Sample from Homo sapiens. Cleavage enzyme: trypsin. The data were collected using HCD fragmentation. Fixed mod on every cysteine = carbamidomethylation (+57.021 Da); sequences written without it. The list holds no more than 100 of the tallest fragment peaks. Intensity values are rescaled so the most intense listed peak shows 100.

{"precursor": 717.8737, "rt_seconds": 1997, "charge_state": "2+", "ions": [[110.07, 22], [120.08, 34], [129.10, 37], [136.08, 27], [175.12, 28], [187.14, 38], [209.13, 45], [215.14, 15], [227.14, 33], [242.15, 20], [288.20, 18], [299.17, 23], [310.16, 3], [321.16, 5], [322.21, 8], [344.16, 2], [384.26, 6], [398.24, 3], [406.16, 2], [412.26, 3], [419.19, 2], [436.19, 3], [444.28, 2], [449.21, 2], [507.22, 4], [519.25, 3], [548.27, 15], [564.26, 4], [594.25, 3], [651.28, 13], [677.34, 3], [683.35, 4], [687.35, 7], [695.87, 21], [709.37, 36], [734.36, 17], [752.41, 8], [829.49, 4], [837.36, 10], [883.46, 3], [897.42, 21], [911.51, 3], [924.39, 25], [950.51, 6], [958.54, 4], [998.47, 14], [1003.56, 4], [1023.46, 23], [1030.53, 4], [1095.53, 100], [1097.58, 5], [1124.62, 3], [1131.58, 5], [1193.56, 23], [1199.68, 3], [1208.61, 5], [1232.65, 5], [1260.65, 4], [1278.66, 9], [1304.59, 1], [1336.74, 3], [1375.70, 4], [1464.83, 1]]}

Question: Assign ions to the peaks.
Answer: 120.08 [immonium F], 136.08 [immonium Y], 175.12 [y(1)], 321.16 [y(2)-17], 683.35 [y(5)], 709.37 [parent-17^2+], 752.41 [b(6)], 883.46 [y(7)], 950.51 [b(8)], 1030.53 [y(8)], 1097.58 [b(9)], 1131.58 [y(9)], 1232.65 [a(10)], 1260.65 [b(10)], 1278.66 [y(10)]

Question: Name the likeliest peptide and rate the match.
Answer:
  RFTFVTPTFYR | 99%